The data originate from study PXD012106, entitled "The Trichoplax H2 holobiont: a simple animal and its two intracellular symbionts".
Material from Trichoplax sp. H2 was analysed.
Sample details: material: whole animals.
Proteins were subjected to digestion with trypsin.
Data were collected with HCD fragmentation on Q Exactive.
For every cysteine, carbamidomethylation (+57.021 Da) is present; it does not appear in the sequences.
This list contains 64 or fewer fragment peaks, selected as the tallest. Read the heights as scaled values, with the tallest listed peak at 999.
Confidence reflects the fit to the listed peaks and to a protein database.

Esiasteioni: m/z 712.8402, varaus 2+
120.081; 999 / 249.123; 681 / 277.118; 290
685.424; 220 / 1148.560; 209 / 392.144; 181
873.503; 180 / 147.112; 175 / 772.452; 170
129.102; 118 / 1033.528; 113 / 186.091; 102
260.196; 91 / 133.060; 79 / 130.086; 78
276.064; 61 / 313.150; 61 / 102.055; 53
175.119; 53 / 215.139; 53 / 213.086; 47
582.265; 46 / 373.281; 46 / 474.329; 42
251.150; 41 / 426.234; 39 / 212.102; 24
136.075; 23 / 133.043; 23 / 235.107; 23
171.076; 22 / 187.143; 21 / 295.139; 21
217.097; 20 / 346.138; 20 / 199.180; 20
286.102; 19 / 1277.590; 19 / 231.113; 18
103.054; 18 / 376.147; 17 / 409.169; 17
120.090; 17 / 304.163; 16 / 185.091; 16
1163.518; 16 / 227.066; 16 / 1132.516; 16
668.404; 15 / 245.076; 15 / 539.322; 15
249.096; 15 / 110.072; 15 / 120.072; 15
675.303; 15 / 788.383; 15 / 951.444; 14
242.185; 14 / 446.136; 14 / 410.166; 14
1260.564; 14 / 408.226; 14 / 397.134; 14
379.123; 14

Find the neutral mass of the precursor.
1423.666 Da. Working: subtract the proton mass 1.00728 from the m/z, then multiply by 2.

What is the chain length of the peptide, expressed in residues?
The peptide has 12 residues.

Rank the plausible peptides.
FEDCTSPNTLLK
Confidence in the match: 99%

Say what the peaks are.
  147.11 y1
  260.20 y2
  373.28 y3
  474.33 y4
  685.42 y6
  772.45 y7
  873.50 y8
  1033.53 y9
  1148.56 y10
  1277.59 y11
  277.12 b2
  392.14 b3
  129.10 y1-H2O
  130.09 y1-NH3
  242.19 y2-H2O
  668.40 y6-NH3
  1260.56 b11-H2O
  249.12 a2
  185.09 internal-SP
  187.14 internal-TL-CO
  212.10 internal-PN
  215.14 internal-TL
  227.07 internal-ED-H2O
  245.08 internal-ED
  276.06 internal-DC
  295.14 internal-PNT-H2O
  313.15 internal-PNT
  426.23 internal-PNTL
  539.32 internal-PNTLL
  102.06 immonium E
  120.08 immonium F
  133.04 immonium C(cam)

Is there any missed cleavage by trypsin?
No.

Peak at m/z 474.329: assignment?
The ion y4 accounts for m/z 474.329: the last 4 residues (TLLK), charge 1+.

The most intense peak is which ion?
The ion at m/z 120.081 is immonium F, corresponding to the immonium ion of phenylalanine.